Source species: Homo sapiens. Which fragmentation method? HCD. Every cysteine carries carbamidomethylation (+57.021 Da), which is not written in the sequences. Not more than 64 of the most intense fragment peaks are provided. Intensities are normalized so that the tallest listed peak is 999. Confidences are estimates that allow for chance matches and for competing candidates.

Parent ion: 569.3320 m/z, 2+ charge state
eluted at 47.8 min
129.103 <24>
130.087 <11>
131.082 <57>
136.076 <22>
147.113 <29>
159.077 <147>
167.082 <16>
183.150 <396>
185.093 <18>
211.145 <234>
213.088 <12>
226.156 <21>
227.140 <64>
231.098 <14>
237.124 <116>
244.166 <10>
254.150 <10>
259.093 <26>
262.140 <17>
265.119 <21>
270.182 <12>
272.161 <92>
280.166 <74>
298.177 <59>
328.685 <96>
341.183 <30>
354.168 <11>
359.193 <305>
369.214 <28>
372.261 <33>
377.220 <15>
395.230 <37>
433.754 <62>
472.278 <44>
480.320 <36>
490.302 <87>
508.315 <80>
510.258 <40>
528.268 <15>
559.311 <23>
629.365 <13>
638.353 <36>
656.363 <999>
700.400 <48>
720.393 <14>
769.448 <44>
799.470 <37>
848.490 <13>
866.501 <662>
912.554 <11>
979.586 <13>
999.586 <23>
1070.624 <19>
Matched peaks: 147.113 [y1 +K], 262.140 [y2 +D], 359.193 [y3 +P], 472.278 [y4 +L], 559.311 [y5 +S], 656.363 [y6 +P], 328.685 [y6^2+], 769.448 [y7 +I], 866.501 [y8 +P], 433.754 [y8^2+], 979.586 [y9 +I], 159.077 [b2 +SA], 272.161 [b3 +I], 369.214 [b4 +P], 129.103 [y1-18], 130.087 [y1-17], 341.183 [y3-18], 638.353 [y6-18], 848.490 [y8-18], 254.150 [b3-18], 131.082 [a2], 244.166 [a3], 167.082 [PS-18 internal], 183.150 [IP-28 internal], 185.093 [PS internal], 211.145 [IP internal], 213.088 [PD internal], 280.166 [IPS-18 internal], 298.177 [IPS internal], 395.230 [PIPS internal], 508.315 [PIPSL internal], 510.258 [PSLPD internal]
Ranking:
1. SAIPIPSLPDK: almost certain, 99%
Chemical formula: C52H88N12O16; Monoisotopic mass: 1136.6441 Da; Precursor mass error: +4.7 ppm; From protein: Sorting nexin-9 (SNX9, Q9Y5X1); Residues: 303-313; Species: Homo sapiens; Precursor neutral mass: 1136.649 Da; Order not shown by the fragments: S1-A2